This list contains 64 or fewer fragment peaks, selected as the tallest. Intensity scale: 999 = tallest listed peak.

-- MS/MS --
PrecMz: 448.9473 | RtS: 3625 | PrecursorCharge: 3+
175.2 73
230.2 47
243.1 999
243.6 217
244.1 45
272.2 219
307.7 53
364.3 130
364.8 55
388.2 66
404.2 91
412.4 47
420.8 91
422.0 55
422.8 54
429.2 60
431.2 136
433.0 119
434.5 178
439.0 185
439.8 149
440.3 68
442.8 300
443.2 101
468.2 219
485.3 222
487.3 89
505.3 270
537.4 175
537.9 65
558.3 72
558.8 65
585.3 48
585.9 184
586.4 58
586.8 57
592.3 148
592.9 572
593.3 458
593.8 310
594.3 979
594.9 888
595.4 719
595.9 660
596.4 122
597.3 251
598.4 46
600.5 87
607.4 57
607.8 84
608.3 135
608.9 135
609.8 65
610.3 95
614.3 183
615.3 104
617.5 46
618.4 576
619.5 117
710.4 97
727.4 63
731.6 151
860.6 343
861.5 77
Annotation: 175.2 -> y1 +R | 272.2 -> y2 +P | 485.3 -> y4 +GR | 243.1 -> y4²⁺ | 614.3 -> y5 +E | 307.7 -> y5²⁺ | 727.4 -> y6 +L | 364.3 -> y6²⁺ | 420.8 -> y7²⁺ +L | 404.2 -> b1 +(tmtpro)-V | 505.3 -> b2 +T | 618.4 -> b3 +L | 731.6 -> b4 +L | 860.6 -> b5 +E | 537.4 -> b7²⁺ +GR | 585.9 -> b8²⁺ +P | 597.3 -> y5-NH3 | 710.4 -> y6-NH3 | 487.3 -> b2-H2O | 600.5 -> b3-H2O | 443.2 -> prec-H2O³⁺ | 598.4 -> y5-NH3 13C | 619.5 -> b3 13C | 861.5 -> b5 13C
Candidate sequences:
#1 (tmtpro)-VTLLEGRPR (almost certain)
Mods: a TMTpro tag on the N-terminus
Chemical formula: C53[13C]7H106N16[15N]2O16
Theoretical neutral mass: 1343.8210 Da
Explained intensity: 37%
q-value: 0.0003
Taxon: Streptomyces formicae
Precursor neutral mass: 1343.820 Da

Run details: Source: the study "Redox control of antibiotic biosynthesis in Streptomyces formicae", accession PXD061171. The origin of the sample is Streptomyces formicae. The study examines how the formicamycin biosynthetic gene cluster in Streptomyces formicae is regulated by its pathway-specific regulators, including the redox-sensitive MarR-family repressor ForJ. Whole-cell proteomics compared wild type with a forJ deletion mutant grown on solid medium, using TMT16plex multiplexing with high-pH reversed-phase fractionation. Sample details: material: whole-cell biomass; medium: SFM agar; time: 5 days growth. Digestion enzyme: trypsin. The peptide ions were fragmented by CID; the mass spectrometer was Orbitrap Eclipse. The fragment scans are low resolution (about ±0.5 m/z).